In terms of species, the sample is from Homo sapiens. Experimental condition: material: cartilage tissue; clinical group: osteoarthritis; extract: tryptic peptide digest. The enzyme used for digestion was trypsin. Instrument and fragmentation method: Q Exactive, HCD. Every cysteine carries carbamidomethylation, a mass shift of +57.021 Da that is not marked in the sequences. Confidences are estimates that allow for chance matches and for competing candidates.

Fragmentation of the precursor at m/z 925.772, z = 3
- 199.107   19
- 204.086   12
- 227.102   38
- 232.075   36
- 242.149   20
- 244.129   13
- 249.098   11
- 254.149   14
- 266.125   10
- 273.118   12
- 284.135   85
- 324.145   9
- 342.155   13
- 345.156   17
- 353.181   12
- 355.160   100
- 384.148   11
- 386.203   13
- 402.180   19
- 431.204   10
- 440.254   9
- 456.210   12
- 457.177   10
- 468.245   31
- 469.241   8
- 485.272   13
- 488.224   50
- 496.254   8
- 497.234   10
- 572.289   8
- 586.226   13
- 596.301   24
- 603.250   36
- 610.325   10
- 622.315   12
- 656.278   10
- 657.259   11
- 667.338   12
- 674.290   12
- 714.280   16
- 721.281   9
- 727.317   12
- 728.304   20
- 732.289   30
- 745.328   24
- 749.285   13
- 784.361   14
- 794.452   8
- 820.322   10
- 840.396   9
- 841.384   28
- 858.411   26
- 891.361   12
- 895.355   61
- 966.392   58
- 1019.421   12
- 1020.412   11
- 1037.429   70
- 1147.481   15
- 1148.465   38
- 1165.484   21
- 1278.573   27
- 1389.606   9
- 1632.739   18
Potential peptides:
1. ACLQNSAIIATPEQLQAAYEDGFHQ	0.99
Modified residues: only the fixed ones
Elemental formula: C120H183N33O41S
Calculated monoisotopic mass: 2774.2970 Da
Bonds covered: 16 of 24
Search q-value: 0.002
Organism: Homo sapiens
Observed mass: 2774.294 Da
Cleavage: one end was not made by the enzyme
Fragment assignments:
284.14	y2
431.20	y3
488.22	y4
603.25	y5
732.29	y6
895.36	y7
966.39	y8
1037.43	y9
1165.48	y10
1278.57	y11
1632.74	y14
232.08	b2
345.16	b3
674.29	b6
745.33	b7
858.41	b8
266.13	y2-18
586.23	y5-17
714.28	y6-18
1019.42	y9-18
1020.41	y9-17
1147.48	y10-18
1148.47	y10-17
1389.61	y12-17
656.28	b6-18
657.26	b6-17
727.32	b7-18
728.30	b7-17
840.40	b8-18
841.38	b8-17
199.11	int(TP)
227.10	int(PE)
242.15	int(LQ)
273.12	int(NSA)
342.16	int(GFH)
355.16	int(PEQ)
386.20	int(NSAI)
402.18	int(CLQ)
456.21	int(TPEQ)
468.25	int(PEQL)
596.30	int(PEQLQ)
667.34	int(PEQLQA)